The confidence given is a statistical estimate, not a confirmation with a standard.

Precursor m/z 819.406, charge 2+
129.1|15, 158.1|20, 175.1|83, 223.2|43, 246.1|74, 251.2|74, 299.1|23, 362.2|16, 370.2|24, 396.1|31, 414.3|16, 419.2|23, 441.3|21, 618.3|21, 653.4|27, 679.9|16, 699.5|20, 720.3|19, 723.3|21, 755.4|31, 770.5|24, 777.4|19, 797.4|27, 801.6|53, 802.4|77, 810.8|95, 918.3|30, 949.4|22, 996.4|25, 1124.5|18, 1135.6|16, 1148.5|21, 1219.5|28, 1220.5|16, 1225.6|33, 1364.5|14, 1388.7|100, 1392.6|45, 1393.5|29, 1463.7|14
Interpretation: VYRATESAAWQEAR (prob. 0.99)
Formula: C71H108N22O23; Cleavages seen: 7 of 13; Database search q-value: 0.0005; Order taken from the database: V1-R3, T5-E6, S7-A9, Q11-E12
Assignments:
mz,ion
175.1,y1+
246.1,y2+
918.3,y8+
1148.5,y10+
1219.5,y11+
419.2,b3+
720.3,b6+
949.4,b9+
1135.6,b10+
1392.6,b12+
1463.7,b13+
158.1,y1-NH3+
810.8,precursor-H2O++
1220.5,y11+ iso1
1393.5,b12+ iso1

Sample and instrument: Digestion was done with trypsin. Run on Orbitrap Fusion, fragmented with HCD. MS2 resolution: low (0.5 m/z tolerance).